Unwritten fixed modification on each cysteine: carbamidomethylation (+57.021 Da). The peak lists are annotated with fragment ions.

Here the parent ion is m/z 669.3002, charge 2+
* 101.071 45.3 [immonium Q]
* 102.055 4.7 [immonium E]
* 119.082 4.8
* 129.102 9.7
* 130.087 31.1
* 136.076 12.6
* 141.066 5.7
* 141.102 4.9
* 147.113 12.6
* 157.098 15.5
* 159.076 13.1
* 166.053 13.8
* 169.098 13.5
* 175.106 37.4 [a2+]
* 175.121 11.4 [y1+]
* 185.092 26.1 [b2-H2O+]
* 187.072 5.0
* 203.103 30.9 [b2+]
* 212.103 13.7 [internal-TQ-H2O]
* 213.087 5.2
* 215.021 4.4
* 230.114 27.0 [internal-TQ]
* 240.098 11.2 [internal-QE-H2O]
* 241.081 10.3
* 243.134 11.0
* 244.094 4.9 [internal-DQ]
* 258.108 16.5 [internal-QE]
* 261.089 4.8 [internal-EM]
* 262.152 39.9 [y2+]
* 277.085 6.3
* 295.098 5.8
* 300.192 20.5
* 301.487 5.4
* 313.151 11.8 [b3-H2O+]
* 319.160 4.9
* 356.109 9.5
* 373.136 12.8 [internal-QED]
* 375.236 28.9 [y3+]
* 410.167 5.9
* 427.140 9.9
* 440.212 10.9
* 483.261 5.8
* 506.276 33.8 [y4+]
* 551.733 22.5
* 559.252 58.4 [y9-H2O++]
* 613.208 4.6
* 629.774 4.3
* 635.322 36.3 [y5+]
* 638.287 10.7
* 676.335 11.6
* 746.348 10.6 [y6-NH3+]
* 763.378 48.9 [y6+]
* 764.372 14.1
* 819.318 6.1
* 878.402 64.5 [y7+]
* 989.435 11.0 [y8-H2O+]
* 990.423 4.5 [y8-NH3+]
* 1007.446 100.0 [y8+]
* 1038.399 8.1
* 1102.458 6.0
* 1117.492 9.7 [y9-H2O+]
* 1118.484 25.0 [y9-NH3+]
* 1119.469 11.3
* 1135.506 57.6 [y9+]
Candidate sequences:
* TTQEDQEMLSR [99%]
Modified residues: none
Formula: C52H88N16O23S
Precursor error: -5.3 ppm
Share of listed intensity explained: 69%
Bonds covered: 9 of 10
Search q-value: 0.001
Specificity: one end was not made by the enzyme

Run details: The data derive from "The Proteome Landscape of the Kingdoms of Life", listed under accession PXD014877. Recorded for this sample: organism: Gallus gallus; fraction: high-pH fraction 7. Peptides were produced with trypsin as the protease. How were the spectra acquired? On Q Exactive, using HCD.